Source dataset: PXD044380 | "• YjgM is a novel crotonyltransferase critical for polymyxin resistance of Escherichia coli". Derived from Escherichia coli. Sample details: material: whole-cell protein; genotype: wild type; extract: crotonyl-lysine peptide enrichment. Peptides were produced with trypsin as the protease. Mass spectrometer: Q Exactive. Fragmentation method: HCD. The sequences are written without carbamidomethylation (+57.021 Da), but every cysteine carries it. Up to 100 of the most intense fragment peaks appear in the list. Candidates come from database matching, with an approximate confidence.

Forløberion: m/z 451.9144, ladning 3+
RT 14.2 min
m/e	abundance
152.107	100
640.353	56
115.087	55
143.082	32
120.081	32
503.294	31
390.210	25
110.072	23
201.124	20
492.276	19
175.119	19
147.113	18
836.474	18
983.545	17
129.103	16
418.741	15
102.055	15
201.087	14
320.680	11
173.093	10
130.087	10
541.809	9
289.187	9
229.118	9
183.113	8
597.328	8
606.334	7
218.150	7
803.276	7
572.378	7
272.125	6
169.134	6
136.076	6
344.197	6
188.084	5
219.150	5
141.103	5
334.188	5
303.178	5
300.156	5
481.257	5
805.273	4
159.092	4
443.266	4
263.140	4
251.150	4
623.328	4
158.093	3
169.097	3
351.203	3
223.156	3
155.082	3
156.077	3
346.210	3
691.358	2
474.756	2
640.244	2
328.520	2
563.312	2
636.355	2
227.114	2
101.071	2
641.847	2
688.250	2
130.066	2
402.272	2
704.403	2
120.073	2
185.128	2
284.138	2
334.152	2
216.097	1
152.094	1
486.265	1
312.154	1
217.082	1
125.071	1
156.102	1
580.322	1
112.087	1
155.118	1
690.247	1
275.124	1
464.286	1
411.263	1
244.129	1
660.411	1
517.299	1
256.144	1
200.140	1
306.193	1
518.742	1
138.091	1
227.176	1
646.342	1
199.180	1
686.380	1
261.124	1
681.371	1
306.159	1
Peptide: AAEVFK(+68.03)HLSQR - confident
Theoretical neutral mass: 1352.7201 Da; Mass error: +0.9 ppm; Bond coverage: 10 of 10; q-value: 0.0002; From protein: Flagellar motor switch protein FliG (fliG, P0ABZ3); Position in protein: 22-32; Taxon: Escherichia coli; Precursor neutral mass: 1352.721 Da
Assigned peaks:
m/z 101.07: imm(Q)
m/z 102.06: imm(E)
m/z 110.07: imm(H)
m/z 112.09: imm(R-NH3)
m/z 115.09: a2
m/z 120.08: imm(F)
m/z 125.07: b2-H2O
m/z 143.08: b2
m/z 152.09: y2++
m/z 158.09: y1-NH3
m/z 173.09: AE-CO internal
m/z 175.12: y1
m/z 183.11: LS-H2O internal
m/z 201.09: AE internal
m/z 201.12: LS internal
m/z 216.10: SQ internal
m/z 223.16: HL-CO internal
m/z 229.12: EV internal
m/z 244.13: a3
m/z 251.15: HL internal
m/z 272.13: b3
m/z 300.16: AEV internal
m/z 303.18: y2
m/z 306.19: K(+68.03)H-CO internal
m/z 320.68: y5++
m/z 334.19: K(+68.03)H internal
m/z 344.20: FK(+68.03) internal
m/z 390.21: y3
m/z 418.74: y6++
m/z 443.27: VFK(+68.03) internal
m/z 481.26: FK(+68.03)H internal
m/z 486.27: y4-NH3
m/z 492.28: y7++
m/z 503.29: y4
m/z 541.81: y8++
m/z 580.32: VFK(+68.03)H internal
m/z 597.33: y9-H2O++
m/z 606.33: y9++
m/z 623.33: y5-NH3
m/z 640.35: y5
m/z 641.85: y10++
m/z 836.47: y6
m/z 983.55: y7